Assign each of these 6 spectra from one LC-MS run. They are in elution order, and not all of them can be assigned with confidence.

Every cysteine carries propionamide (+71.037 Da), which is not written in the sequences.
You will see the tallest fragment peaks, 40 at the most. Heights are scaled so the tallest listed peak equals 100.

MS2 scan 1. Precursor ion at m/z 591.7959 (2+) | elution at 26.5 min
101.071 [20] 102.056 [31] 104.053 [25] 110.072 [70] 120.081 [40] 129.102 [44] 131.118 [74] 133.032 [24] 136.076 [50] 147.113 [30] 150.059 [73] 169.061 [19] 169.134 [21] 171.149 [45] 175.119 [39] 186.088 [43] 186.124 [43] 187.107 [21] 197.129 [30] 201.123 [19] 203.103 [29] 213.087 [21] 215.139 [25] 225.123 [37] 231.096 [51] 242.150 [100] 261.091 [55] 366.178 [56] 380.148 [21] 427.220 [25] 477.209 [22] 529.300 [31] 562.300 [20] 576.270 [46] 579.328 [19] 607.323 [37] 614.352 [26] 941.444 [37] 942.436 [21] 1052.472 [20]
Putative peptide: IQVEHPVTEM 70%
Peak identities:
101.071 → Imm-Q
102.056 → Imm-E
104.053 → Imm-M
110.072 → Imm-H
150.059 → y1
225.123 → b2-17
242.150 → b2
261.091 → y2-18
366.178 → internal VEH
380.148 → y3
427.220 → internal PVTE
576.270 → y5
579.328 → a5
607.323 → b5
941.444 → y8
1052.472 → y9-17

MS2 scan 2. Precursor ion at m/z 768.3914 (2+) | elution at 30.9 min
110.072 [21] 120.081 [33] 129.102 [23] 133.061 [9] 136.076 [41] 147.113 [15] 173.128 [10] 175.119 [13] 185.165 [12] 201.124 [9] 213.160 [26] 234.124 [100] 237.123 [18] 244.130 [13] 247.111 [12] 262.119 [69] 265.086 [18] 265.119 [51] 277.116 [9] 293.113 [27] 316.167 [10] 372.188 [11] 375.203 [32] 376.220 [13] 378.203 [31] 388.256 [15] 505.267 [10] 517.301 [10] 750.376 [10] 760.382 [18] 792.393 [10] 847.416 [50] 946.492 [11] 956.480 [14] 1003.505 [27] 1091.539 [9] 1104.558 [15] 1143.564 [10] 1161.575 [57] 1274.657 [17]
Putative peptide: NFIGTGVSGGEEGALK 99%
Modified residues: none | Mass error: +3.6 ppm | Order taken from the database: N1-F2, G9-E11, G13-L15
Peak identities:
120.081 → Imm-F
129.102 → y1-18
147.113 → y1
234.124 → a2
244.130 → internal GVS
262.119 → b2
375.203 → b3
388.256 → y4
517.301 → y5
760.382 → y8
847.416 → y9
946.492 → y10
1003.505 → y11
1104.558 → y12
1143.564 → y13-18
1161.575 → y13
1274.657 → y14

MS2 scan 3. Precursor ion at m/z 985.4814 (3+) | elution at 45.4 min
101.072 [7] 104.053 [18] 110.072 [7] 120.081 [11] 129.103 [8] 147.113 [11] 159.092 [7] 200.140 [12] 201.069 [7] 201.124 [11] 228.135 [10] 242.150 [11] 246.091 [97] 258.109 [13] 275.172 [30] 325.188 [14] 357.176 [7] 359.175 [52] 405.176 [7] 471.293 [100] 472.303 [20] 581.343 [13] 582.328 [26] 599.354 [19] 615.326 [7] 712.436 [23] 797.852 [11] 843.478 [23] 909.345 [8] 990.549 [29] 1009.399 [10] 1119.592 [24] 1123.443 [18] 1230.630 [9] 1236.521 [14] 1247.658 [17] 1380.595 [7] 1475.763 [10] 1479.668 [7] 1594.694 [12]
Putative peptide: MNIINGGEHADNNVDIQEFMIQPVGAK 99%
Modified residues: none | Mass error: +5.5 ppm | Order taken from the database: M1-N2, I4-N13, P23-V24, G25-A26
Peak identities:
101.072 → Imm-Q
104.053 → Imm-M
110.072 → Imm-H
120.081 → Imm-F
129.103 → y1-18
147.113 → y1
200.140 → y2-18
201.124 → y2-17
228.135 → internal NI
242.150 → internal IQ
246.091 → b2
258.109 → internal QE
275.172 → y3
325.188 → internal QPV
357.176 → internal DIQ
359.175 → b3
405.176 → internal QEF
471.293 → y5
582.328 → y6-17
599.354 → y6
615.326 → y11-18^2+
712.436 → y7
797.852 → b15^2+
843.478 → y8
990.549 → y9
1119.592 → y10
1230.630 → y11-17
1247.658 → y11
1380.595 → b13
1475.763 → y13
1479.668 → b14
1594.694 → b15

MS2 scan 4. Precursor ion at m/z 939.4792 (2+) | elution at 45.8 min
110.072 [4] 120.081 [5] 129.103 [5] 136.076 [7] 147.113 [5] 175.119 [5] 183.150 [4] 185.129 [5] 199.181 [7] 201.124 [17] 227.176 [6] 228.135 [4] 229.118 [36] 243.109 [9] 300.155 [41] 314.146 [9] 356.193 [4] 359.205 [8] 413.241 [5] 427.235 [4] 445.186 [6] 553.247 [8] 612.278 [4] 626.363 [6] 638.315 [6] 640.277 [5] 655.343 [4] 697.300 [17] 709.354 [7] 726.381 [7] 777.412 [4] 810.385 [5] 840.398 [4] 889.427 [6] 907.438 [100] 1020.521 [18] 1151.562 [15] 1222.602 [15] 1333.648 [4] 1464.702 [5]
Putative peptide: DLALNQAMIPLGSCTMK via the M+1 peak 99%
Modified residues: only the fixed ones | Order taken from the database: D1-L2, N5-Q6, C14-M16
Peak identities:
129.103 → y1-18
147.113 → y1
185.129 → internal LA
201.124 → a2
228.135 → internal LN
229.118 → b2
243.109 → internal NQ
300.155 → b3
314.146 → internal NQA
356.193 → internal LNQ
413.241 → b4
445.186 → internal NQAM
553.247 → y4
638.315 → b6-17
640.277 → y5
655.343 → b6
697.300 → y6
709.354 → b7-17
726.381 → b7
810.385 → y7
840.398 → b8-17
889.427 → y8-18
907.438 → y8
1020.521 → y9
1151.562 → y10
1222.602 → y11
1464.702 → y13

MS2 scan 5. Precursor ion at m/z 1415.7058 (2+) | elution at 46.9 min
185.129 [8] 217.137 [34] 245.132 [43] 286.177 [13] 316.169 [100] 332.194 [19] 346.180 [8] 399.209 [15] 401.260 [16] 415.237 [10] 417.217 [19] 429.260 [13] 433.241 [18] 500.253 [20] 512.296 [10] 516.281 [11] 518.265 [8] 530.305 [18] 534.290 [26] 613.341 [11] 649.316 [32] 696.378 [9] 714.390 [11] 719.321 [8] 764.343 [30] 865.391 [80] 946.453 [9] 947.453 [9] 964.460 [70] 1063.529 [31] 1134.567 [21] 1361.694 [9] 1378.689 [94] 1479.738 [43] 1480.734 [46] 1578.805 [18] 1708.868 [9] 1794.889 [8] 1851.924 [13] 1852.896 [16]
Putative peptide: MIAITTTSGTGSEVTPFAVVTDDTTGQK via the M+2 peak 98%
Modified residues: none | Order taken from the database: M1-I2, I4-T5, T6-G11, S12-E13, P16-F17, G26-K28
Peak identities:
185.129 → internal IA
217.137 → a2
245.132 → b2
286.177 → internal AIT
316.169 → b3
332.194 → y3
346.180 → internal TPF
415.237 → internal PFAV
417.217 → internal TPFA
433.241 → y4
512.296 → b5-18
516.281 → y5-18
530.305 → b5
534.290 → y5
613.341 → b6-18
649.316 → y6
714.390 → b7-18
764.343 → y7
865.391 → y8
946.453 → y9-18
947.453 → y9-18 isotope
964.460 → y9
1063.529 → y10
1134.567 → y11
1378.689 → y13
1479.738 → y14
1480.734 → y14 isotope
1578.805 → y15
1794.889 → y17

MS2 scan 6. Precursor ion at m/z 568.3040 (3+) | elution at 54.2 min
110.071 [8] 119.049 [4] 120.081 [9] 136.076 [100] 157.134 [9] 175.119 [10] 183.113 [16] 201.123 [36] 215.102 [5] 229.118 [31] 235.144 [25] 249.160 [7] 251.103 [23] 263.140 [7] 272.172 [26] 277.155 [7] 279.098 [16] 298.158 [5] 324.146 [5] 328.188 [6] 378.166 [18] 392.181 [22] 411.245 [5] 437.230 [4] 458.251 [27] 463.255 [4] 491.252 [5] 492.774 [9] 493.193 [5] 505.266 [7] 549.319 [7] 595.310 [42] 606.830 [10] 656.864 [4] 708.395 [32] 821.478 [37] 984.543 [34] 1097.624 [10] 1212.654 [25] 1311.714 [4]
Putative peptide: LDYVDLYLIHWPR 99%
Modified residues: none | Mass error: +1.3 ppm | Order taken from the database: L1-D2
Peak identities:
110.071 → Imm-H
136.076 → Imm-Y
175.119 → y1
201.123 → a2
215.102 → internal VD
229.118 → b2
235.144 → internal YV-28
249.160 → internal LY-28
251.103 → internal DY-28
263.140 → internal YV
272.172 → y2
277.155 → internal LY
279.098 → internal DY
298.158 → y4^2+
324.146 → internal HW
328.188 → internal VDL
378.166 → internal DYV
392.181 → b3
411.245 → y6^2+
437.230 → internal IHW
458.251 → y3
463.255 → a4
491.252 → b4
492.774 → y7^2+
493.193 → internal DYVD
505.266 → internal DLYL
549.319 → y8^2+
595.310 → y4
606.830 → y9^2+
708.395 → y5
821.478 → y6
984.543 → y7
1097.624 → y8
1212.654 → y9
1311.714 → y10

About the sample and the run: The sample was digested using trypsin. Measurements were performed with Q Exactive as the instrument.